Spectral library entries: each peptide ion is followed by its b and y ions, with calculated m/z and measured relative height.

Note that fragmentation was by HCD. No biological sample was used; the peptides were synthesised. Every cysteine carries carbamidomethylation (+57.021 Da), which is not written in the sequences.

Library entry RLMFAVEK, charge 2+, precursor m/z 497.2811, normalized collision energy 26
147.113 51 = y1
276.155 32 = y2
310.173 5 = b5(2+)
359.707 2 = b6(2+)
375.224 7 = y3
401.233 4 = b3
446.261 2 = y4
548.301 9 = b4
593.329 2 = y5
619.338 43 = b5
718.407 93 = b6
837.454 4 = y7
847.449 100 = b7

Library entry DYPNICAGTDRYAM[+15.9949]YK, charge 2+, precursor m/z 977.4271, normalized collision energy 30
147.113 3 = y1
279.098 7 = b2
310.176 8 = y2
376.150 2 = b3
457.212 8 = y3
490.193 8 = b4
603.277 7 = b5
676.292 3 = y11(2+)
732.834 8 = y12(2+)
789.856 3 = y13(2+)
838.382 100 = y14(2+)
919.914 27 = y15(2+)
1120.509 10 = y9
1191.546 12 = y10
1263.542 3 = b11
1351.577 19 = y11

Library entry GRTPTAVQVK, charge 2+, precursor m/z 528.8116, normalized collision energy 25
147.113 49 = y1
214.130 11 = b2
246.181 48 = y2
315.178 7 = b3
342.195 21 = b7(2+)
374.240 18 = y3
406.225 59 = b8(2+)
422.250 4 = y8(2+)
455.759 26 = b9(2+)
473.308 4 = y4
513.278 5 = b5
544.345 3 = y5
584.315 20 = b6
683.383 48 = b7
742.446 14 = y7
811.442 100 = b8
843.493 21 = y8
910.510 68 = b9